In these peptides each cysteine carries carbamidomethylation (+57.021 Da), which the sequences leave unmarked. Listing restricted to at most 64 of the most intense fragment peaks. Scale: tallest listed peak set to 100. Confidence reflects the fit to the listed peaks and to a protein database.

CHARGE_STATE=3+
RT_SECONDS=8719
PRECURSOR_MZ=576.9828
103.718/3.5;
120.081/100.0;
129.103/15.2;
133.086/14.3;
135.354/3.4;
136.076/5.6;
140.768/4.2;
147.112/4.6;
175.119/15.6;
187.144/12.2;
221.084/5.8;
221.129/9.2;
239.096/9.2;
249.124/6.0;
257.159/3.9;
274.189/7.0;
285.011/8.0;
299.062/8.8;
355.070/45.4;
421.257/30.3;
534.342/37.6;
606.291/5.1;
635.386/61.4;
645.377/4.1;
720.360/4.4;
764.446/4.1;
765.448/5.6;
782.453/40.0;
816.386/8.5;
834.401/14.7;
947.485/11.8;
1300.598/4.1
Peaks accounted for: 175.119 = y1 | 274.189 = y2 | 421.257 = y3 | 534.342 = y4 | 635.386 = y5 | 782.453 = y6 | 720.360 = b6 | 834.401 = b8 | 947.485 = b9 | 257.159 = y2-17 | 764.446 = y6-18 | 816.386 = b8-18 | 221.129 = internal FT-28 | 249.124 = internal FT | 120.081 = imm(F)
Matches:
1. LDKFTDGGLFTLFVR | confident
Modifications: none; Formula: C82H125N19O22; Calculated monoisotopic mass: 1727.9247 Da; Precursor error: +1.1 ppm; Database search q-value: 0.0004; From protein: Cytochrome b-c1 complex subunit 2, mitochondrial (QCR2, P07257); Position in protein: 276-290; Species: Saccharomyces cerevisiae; Precursor neutral mass: 1727.927 Da; Residues whose order the peaks leave open: L1-D6

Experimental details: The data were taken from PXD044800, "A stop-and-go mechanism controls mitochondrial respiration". The analysed material came from Saccharomyces cerevisiae. Sample conditions: material: mitochondria. Proteolysis was carried out with trypsin. MS instrument: Orbitrap Exploris 480.